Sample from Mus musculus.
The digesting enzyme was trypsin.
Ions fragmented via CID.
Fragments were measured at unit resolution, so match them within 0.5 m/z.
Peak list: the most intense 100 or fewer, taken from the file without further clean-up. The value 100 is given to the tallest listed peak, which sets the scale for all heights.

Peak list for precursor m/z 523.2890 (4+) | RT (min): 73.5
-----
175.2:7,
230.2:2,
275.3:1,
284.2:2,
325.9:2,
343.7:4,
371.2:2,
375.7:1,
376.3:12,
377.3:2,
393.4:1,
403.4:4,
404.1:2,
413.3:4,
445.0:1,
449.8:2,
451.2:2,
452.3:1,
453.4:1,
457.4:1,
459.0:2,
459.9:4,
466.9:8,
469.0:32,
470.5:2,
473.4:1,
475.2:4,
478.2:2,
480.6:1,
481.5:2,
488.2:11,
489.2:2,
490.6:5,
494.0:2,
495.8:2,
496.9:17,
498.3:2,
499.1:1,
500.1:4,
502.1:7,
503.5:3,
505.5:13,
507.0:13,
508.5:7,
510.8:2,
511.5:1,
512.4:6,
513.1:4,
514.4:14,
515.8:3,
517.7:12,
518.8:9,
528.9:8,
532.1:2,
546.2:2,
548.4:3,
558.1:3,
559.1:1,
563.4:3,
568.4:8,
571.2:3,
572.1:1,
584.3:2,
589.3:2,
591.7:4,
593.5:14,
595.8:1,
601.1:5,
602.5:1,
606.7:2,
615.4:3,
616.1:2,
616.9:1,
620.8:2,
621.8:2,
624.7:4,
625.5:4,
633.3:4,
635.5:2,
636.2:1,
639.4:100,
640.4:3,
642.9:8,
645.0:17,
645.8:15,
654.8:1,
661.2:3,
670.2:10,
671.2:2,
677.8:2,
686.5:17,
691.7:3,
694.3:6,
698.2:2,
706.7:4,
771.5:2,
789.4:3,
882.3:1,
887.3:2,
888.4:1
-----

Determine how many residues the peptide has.
Peptide length = 14 residues.

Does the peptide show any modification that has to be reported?
Yes, as follows: a TMT 6/10/11-plex tag on the N-terminus.

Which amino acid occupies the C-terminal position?
Arginine, symbol R.

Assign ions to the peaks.
y1: 175.2
y3: 403.4
b9+++: 469.0
y7++: 478.2
b6++: 517.7
y8++: 528.9
b7++: 568.4
y4-H2O: 571.2
y4-H2O 13C: 572.1
y9++: 593.5
b13+++: 639.4
y10++: 642.9
y5: 686.5
b4-NH3: 789.4

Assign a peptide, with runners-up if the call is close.
[TMT6plex]-YREQVETLRPWIDR, firm, 99%

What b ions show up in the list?
b6, b7, b9 and b13.

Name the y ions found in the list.
y1, y3, y5, y7, y8, y9 and y10.